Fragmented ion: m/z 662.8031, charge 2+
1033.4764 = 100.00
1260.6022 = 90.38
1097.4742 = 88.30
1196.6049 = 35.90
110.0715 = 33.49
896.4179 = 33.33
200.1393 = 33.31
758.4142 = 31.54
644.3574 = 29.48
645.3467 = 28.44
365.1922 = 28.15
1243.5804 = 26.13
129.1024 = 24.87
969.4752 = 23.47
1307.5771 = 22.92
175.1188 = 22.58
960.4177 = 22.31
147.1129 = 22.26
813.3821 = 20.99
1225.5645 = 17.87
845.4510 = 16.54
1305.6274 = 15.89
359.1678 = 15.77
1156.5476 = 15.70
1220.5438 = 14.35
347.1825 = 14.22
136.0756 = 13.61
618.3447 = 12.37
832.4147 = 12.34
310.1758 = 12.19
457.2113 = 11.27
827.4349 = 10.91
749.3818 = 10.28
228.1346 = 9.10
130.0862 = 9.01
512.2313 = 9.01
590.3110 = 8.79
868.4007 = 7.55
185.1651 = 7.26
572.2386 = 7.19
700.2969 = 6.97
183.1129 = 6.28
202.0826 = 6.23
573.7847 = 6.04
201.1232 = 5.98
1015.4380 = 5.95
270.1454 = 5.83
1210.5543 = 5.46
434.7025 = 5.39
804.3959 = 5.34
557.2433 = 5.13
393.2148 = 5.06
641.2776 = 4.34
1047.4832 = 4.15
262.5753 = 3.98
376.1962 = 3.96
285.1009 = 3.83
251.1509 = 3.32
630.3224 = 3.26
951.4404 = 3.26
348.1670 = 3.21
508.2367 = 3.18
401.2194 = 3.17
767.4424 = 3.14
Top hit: NLHM(+15.99)LQDM(+15.99)YK, probability 99%
Calculated mass: 1323.5951 Da
Precursor error: -2.6 ppm
Explained intensity: 51%
Backbone bonds with an ion: 9 of 9
Residues whose order the peaks leave open: none
Explained peaks: immonium H = 110.07 | y1-H2O+ = 129.10 | y1-NH3+ = 130.09 | immonium Y = 136.08 | y1+ = 147.11 | a2+ = 200.14 | b2+ = 228.13 | y2+ = 310.18 | b3-H2O+ = 347.18 | b3-NH3+ = 348.17 | b3+ = 365.19 | y3-CH4SO+ = 393.21 | b7++ = 434.70 | y3+ = 457.21 | y4-CH4SO+ = 508.24 | b4+ = 512.23 | y4+ = 572.24 | y5+ = 700.30 | y6-CH4SO+ = 749.38 | b7-CH4SO+ = 804.40 | y6+ = 813.38 | b7+ = 868.40 | y7-CH4SO+ = 896.42 | b8-CH4SO+ = 951.44 | y7+ = 960.42 | b8+ = 1015.44 | y8-CH4SO+ = 1033.48 | y8+ = 1097.47 | y9+ = 1210.55

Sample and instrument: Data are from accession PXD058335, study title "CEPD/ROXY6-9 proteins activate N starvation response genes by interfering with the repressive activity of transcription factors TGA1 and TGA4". The sample under study is from Arabidopsis thaliana. Experimental condition: strain: Col-0; material: root; treatment: biotin 150 µM, 1 h; extract: streptavidin pull-down of biotinylated proteins. Proteolysis was carried out with trypsin. These spectra were measured on Q Exactive HF. These are deconvoluted peaks, so an ion of higher charge, the precursor included, can appear at its 1+ m/z.